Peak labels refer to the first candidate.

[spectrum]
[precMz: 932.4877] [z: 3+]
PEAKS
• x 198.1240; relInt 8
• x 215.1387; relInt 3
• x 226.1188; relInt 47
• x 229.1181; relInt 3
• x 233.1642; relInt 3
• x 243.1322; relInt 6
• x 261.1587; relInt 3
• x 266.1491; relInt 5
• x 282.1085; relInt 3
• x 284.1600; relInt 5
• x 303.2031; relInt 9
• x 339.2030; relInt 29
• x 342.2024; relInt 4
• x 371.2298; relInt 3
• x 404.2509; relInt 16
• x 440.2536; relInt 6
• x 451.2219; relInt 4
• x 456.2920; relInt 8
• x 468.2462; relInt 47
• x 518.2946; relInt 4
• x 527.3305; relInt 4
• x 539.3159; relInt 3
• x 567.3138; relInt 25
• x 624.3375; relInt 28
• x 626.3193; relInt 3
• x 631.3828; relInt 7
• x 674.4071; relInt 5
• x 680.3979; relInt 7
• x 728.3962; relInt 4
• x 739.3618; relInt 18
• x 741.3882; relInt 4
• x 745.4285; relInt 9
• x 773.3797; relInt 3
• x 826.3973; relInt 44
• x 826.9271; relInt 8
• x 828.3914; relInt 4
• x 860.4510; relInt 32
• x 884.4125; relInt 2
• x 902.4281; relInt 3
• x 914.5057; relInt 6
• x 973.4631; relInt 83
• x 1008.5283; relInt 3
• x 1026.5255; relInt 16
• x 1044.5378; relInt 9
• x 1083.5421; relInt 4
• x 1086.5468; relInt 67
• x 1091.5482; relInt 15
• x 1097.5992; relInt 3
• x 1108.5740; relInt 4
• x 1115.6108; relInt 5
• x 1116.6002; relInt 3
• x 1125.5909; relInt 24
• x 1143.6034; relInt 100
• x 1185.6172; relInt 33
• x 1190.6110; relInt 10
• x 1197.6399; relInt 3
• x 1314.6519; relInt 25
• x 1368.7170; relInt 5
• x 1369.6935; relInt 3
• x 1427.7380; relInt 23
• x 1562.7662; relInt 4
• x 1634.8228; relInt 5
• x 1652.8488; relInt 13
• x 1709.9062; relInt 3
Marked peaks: y3 +GVK 303.20; y4 +T 404.25; y5 +Y 567.31; y5^2+ 284.16; y6 +G 624.34; y7 +D 739.36; y8 +S 826.40; y9 +F 973.46; y10 +I 1086.55; y11 +V 1185.62; y12 +E 1314.65; y13 +L 1427.74; y15 +PQ 1652.85; y15^2+ 826.93; b3 +KIE 371.23; b4 +F 518.29; b5 +L 631.38; b6 +N 745.43; b7 +D 860.45; b9 +PS 1044.54; b10 +V 1143.60; b12 +PQ 1368.72; b15 +LEV 1709.91; b6-NH3 728.40; b9-H2O 1026.53; b10-H2O 1125.59; a10 1115.61; int PQ-CO 198.12; int IE-CO 215.14; int PQ 226.12; int EV 229.12; int FL-CO 233.16; int IE 243.13; int FL 261.16; int PQL 339.20; int LEV 342.20; int PQLE 468.25; int PQLEVI 680.40
Candidate: KIEFLNDPSVPQLEVIFSDGYTGVK
P(correct): 0.99
Modified residues: none; Elemental formula: C129H199N29O40; Monoisotopic mass: 2794.4429 Da; Precursor mass error: -0.6 ppm; Explained intensity: 87%; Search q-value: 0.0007

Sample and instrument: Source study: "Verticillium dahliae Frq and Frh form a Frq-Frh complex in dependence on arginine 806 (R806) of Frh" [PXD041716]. The material is from Verticillium dahliae JR2. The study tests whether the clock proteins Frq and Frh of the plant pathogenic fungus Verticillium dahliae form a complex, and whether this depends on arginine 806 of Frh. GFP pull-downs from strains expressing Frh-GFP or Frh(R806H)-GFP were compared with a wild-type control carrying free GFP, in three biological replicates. Mycelia grown 2 days in simulated xylem medium in light; GFP-trap pull-down; chloroform-methanol extraction; trypsin digestion with RapiGest; StageTip cleanup; LC-MS/MS on Q Exactive HF (HCD); MaxQuant/Perseus label-free analysis. Sample details: strain: JR2; material: mycelium; medium: simulated xylem medium; time: 2 days; extract: GFP pull-down eluate. The proteins underwent trypsin digestion. The instrument in this experiment was Q Exactive HF. The software merged each recognised isotope cluster into one peak at charge 1.